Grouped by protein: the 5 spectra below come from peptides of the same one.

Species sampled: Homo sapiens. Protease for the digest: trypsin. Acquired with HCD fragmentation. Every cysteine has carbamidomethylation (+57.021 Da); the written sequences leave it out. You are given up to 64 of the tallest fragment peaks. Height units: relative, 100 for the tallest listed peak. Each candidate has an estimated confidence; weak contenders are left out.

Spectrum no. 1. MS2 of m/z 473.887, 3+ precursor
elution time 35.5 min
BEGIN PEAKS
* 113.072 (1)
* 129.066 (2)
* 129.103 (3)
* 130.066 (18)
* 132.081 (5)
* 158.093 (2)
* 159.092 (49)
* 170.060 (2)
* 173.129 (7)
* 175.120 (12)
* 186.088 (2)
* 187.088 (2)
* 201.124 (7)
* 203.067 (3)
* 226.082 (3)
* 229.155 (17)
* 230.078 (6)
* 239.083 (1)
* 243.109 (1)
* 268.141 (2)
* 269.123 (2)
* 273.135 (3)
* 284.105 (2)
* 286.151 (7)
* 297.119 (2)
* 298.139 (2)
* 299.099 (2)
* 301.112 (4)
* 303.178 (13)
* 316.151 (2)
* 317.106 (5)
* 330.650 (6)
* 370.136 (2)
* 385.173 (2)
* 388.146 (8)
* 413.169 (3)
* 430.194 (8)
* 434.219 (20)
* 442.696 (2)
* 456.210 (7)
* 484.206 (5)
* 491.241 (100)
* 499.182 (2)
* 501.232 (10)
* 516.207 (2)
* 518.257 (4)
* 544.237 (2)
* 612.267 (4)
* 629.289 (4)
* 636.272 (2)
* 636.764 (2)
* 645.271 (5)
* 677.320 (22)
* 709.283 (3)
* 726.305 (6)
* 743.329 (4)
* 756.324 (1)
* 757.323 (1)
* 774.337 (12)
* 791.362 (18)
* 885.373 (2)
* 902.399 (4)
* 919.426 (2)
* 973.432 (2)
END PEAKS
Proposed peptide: LSN[Deamidated]NAQNWGMQR (95%)
Labelled peaks: {"158.09": "y(1)-NH3", "159.09": "imm. W", "173.13": "a(2)", "175.12": "y(1)", "186.09": "internal NA", "201.12": "b(2)", "203.07": "internal SN[Deamidated]", "230.08": "internal N[Deamidated]N", "243.11": "internal QN", "286.15": "y(2)-NH3", "298.14": "b(3)-H2O", "303.18": "y(2)", "316.15": "b(3)", "330.65": "y(5)-NH3++", "388.15": "internal SN[Deamidated]NA", "413.17": "b(4)-NH3", "430.19": "b(4)", "434.22": "y(3)", "484.21": "b(5)-NH3", "491.24": "y(4)", "501.23": "b(5)", "544.24": "y(9)-NH3++", "612.27": "b(6)-NH3", "629.29": "b(6)", "645.27": "y(11)-NH3++", "677.32": "y(5)", "726.31": "b(7)-NH3", "743.33": "b(7)", "774.34": "y(6)-NH3", "791.36": "y(6)", "902.40": "y(7)-NH3", "919.43": "y(7)", "973.43": "y(8)-NH3"}

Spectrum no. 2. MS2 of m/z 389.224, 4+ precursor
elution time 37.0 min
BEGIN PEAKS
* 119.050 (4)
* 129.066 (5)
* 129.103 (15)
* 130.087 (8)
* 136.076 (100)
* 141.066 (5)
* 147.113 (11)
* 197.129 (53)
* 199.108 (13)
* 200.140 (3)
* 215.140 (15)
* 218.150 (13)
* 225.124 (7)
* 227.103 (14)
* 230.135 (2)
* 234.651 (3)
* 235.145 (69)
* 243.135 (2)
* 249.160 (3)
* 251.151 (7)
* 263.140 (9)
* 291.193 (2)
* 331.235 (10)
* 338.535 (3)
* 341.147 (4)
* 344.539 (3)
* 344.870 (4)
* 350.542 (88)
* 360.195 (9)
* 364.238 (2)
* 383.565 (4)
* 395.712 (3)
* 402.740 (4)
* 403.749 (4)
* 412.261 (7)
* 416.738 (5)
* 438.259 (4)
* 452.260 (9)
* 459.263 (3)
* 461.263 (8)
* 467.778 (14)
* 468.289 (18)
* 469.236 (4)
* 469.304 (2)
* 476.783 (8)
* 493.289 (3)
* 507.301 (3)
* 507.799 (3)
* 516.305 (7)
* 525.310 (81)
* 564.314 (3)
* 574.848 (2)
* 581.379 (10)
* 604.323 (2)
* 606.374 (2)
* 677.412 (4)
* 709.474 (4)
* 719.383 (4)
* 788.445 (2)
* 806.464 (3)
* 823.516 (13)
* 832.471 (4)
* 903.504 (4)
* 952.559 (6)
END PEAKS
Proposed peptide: ELYVPENKLHLAK (99%)
Labelled peaks: {"129.10": "y(1)-H2O", "130.09": "y(1)-NH3", "136.08": "imm. Y", "147.11": "y(1)", "197.13": "internal VP", "199.11": "internal PE-CO", "200.14": "y(2)-H2O", "215.14": "a(2)", "218.15": "y(2)", "225.12": "b(2)-H2O", "227.10": "internal PE", "234.65": "y(4)++", "235.15": "internal YV-CO", "243.14": "b(2)", "251.15": "internal LH", "263.14": "internal YV", "291.19": "y(5)++", "331.24": "y(3)", "341.15": "internal PEN", "350.54": "y(9)+++", "360.20": "internal YVP", "364.24": "internal LHL", "383.57": "y(10)+++", "403.75": "y(7)-NH3++", "412.26": "y(7)++", "467.78": "y(8)-H2O++", "468.29": "y(4)", "476.78": "y(8)++", "493.29": "internal NKLH", "516.31": "y(9)-H2O++", "525.31": "y(9)++", "574.85": "y(10)++", "581.38": "y(5)", "709.47": "y(6)", "719.38": "internal PENKLH", "823.52": "y(7)", "952.56": "y(8)"}

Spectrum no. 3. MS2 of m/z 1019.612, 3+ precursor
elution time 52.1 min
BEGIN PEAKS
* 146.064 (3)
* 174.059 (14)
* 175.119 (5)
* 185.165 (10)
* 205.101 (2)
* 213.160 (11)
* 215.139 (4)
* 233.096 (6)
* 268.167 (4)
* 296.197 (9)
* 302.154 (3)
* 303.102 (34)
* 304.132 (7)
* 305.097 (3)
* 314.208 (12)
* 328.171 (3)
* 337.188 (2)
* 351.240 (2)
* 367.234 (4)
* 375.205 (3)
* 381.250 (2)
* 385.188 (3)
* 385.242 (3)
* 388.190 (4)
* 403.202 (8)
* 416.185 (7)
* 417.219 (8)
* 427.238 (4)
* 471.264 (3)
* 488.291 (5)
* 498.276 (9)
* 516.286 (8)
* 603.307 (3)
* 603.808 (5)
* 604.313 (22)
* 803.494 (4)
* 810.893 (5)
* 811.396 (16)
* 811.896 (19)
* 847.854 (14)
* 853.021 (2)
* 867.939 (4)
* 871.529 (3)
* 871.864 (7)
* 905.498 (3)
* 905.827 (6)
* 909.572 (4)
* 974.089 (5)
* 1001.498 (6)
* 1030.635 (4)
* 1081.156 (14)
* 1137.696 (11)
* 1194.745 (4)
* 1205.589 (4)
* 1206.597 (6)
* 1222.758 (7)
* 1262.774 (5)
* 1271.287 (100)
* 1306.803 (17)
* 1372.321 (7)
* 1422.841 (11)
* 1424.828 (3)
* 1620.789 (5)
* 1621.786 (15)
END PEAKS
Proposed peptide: VLTMAPGLITLEIVPFRVAAYNKKKKR (99%)
Labelled peaks: {"175.12": "y(1)", "185.17": "a(2)", "205.10": "internal TM-CO", "213.16": "b(2)", "215.14": "internal LT", "233.10": "internal TM", "268.17": "internal PGL", "296.20": "b(3)-H2O", "304.13": "internal TMA", "314.21": "b(3)", "381.25": "internal PGLI", "417.22": "internal LTMA", "427.24": "b(4)-H2O", "488.29": "a(5)", "498.28": "b(5)-H2O", "516.29": "b(5)", "803.49": "y(13)++", "853.02": "y(14)++", "909.57": "y(15)++", "974.09": "y(16)++", "1030.64": "y(17)++", "1081.16": "y(18)++", "1137.70": "y(19)++", "1222.76": "y(21)++", "1262.77": "y(22)-NH3++", "1271.29": "y(22)++", "1306.80": "y(23)++", "1372.32": "y(24)++", "1422.84": "y(25)++"}

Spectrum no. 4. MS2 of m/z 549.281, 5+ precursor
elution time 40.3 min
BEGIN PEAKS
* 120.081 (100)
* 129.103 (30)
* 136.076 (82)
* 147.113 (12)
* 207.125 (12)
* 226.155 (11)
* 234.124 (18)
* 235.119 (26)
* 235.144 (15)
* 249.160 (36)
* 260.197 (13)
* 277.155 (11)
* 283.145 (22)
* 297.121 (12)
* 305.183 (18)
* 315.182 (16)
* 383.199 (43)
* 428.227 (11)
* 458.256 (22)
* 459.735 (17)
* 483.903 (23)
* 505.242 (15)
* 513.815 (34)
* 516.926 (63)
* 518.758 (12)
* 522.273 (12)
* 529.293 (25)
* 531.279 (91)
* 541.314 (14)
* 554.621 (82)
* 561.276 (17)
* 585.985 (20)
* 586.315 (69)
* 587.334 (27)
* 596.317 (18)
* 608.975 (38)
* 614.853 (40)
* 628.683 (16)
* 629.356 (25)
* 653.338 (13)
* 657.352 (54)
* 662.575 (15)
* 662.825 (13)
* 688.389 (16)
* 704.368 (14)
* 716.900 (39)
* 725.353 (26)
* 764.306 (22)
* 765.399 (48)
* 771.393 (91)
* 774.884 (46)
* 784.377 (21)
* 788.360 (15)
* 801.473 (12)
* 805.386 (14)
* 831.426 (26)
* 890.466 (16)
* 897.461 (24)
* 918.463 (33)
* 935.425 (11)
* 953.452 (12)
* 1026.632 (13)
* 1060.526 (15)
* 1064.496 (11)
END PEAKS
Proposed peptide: ARMVAGANFYIVGRDPAGMPHPETGK (99%)
Labelled peaks: {"120.08": "imm. F", "129.10": "y(1)-H2O", "136.08": "imm. Y", "147.11": "y(1)", "207.13": "internal PH-CO", "235.12": "internal PH", "249.16": "internal YI-CO", "277.16": "internal YI", "305.18": "y(3)", "383.20": "y(7)++", "428.23": "internal VGRD", "458.26": "b(4)", "459.74": "b(9)++", "483.90": "y(14)+++", "516.93": "y(15)+++", "529.29": "b(5)", "531.28": "y(5)", "554.62": "y(16)+++", "561.28": "y(11)++", "586.32": "b(6)", "608.98": "y(17)+++", "629.36": "a(7)", "657.35": "b(7)", "725.35": "y(14)++", "771.39": "b(8)", "774.88": "y(15)++", "831.43": "y(16)++", "890.47": "a(9)", "918.46": "b(9)", "953.45": "y(9)", "1064.50": "b(10)-NH3"}

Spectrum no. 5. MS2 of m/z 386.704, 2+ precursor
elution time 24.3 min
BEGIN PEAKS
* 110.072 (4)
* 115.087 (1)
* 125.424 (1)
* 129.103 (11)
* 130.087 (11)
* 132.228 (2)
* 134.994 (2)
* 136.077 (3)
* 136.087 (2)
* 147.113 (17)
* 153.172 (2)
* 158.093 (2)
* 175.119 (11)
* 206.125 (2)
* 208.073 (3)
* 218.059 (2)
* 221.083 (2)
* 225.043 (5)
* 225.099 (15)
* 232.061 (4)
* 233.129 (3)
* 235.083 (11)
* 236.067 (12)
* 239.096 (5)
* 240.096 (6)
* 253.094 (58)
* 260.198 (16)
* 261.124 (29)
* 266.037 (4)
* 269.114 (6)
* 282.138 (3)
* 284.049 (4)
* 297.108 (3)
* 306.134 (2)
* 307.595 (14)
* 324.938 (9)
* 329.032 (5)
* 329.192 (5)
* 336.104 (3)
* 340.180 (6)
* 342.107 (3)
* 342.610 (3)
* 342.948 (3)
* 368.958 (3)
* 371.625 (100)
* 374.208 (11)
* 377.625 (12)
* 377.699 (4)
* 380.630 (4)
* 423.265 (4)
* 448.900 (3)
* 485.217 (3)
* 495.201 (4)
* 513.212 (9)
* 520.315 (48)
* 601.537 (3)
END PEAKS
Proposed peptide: N[Deamidated]HPYIK (99%)
Labelled peaks: {"110.07": "imm. H", "129.10": "y(1)-H2O", "130.09": "y(1)-NH3", "136.08": "imm. Y", "147.11": "y(1)", "225.10": "a(2)", "233.13": "internal PY-CO", "235.08": "b(2)-H2O", "236.07": "b(2)-NH3", "253.09": "b(2)", "260.20": "y(2)", "261.12": "internal PY", "329.19": "y(5)++", "374.21": "internal PYI", "377.70": "precursor-H2O++", "423.27": "y(3)", "485.22": "a(4)", "495.20": "b(4)-H2O", "513.21": "b(4)", "520.32": "y(4)"}

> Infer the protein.
Bifunctional 3'-phosphoadenosine 5'-phosphosulfate synthase 1 (PAPSS1, O43252).

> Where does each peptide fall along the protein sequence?
LSNNAQNWGMQR (13-24), ELYVPENKLHLAK (236-248), NHPYIK (362-367), ARMVAGANFYIVGRDPAGMPHPETGK (509-534), VLTMAPGLITLEIVPFRVAAYNKKKKR (545-571).

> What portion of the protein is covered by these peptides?
Covered: 84 of 624 residues = 13%.